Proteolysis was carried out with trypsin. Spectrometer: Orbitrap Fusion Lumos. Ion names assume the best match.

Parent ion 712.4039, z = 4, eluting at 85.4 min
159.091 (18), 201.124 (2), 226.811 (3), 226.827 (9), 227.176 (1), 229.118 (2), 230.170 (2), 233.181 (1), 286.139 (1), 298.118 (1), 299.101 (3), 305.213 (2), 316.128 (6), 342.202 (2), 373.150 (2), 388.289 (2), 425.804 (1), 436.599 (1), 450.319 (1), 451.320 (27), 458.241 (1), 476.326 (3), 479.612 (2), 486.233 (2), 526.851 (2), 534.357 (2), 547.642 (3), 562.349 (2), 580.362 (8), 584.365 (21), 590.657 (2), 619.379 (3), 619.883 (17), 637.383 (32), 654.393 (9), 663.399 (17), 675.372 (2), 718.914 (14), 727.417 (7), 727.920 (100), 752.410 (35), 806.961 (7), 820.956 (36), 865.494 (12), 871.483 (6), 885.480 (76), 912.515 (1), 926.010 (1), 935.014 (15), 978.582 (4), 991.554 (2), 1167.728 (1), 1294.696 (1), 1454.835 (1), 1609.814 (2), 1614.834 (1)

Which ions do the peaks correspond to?
159.091	W immonium
201.124	internal EV-CO
227.176	internal LL
229.118	internal EV
286.139	internal LDG
298.118	internal EW-H2O
305.213	intact tag
316.128	internal EW
342.202	internal EVL
425.804	b2(2+)
451.320	y1
476.326	b3(2+)
526.851	b4(2+)
562.349	y2-H2O
580.362	y2
584.365	b5(2+)
619.379	y3-H2O
619.883	b6(2+)
637.383	y3
654.393	b7-H2O(2+)
663.399	b7(2+)
718.914	b8-H2O(2+)
727.920	b8(2+)
752.410	y4
820.956	b9(2+)
865.494	y5
885.480	b10(2+)
926.010	b11-H2O(2+)
935.014	b11(2+)
978.582	y6
991.554	b12(2+)
1167.728	b5
1454.835	b8

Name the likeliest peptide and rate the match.
(tmtpro)-K(tmtpro)LTTDASEWEVLLDGEK(tmtpro) [very high]